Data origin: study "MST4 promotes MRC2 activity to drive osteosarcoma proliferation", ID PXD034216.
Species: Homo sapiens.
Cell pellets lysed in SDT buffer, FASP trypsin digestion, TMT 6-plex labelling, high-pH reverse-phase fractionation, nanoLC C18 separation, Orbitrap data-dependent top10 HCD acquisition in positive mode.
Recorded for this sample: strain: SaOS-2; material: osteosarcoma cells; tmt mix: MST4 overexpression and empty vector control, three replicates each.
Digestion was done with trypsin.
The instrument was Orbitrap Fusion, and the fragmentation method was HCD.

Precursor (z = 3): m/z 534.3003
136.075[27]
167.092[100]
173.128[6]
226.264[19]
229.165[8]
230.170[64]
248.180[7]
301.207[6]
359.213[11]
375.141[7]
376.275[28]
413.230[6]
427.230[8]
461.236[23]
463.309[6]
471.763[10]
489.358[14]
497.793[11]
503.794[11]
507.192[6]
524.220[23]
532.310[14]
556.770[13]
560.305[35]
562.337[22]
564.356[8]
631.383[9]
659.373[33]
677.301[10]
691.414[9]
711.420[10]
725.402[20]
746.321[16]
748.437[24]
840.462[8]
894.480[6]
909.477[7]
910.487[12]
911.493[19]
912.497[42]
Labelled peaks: y1+ = 376.28, y2+ = 489.36, y4+ = 691.41, y5+ = 748.44, y6++ = 471.76, b1+ = 301.21, b2+ = 461.24, b3+ = 560.31, b4+ = 659.37, b5++ = 427.23, b8++ = 556.77, a3+ = 532.31, intact tag = 230.17
Assignment: (+229.16)-AC(+57.02)VVH(+57.02)GSDLK(+229.16)
Confidence: highly likely
PTMs: a TMT 6/10/11-plex tag on the N-terminus, carbamidomethylation on C2, carbamidomethylation on H5 and a TMT 6/10/11-plex tag on K10 | Error: -1.1 ppm | Intensity explained: 39% | Bonds covered: 8 of 9 | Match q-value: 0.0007 | Order not fixed by the main ion series: S7-D8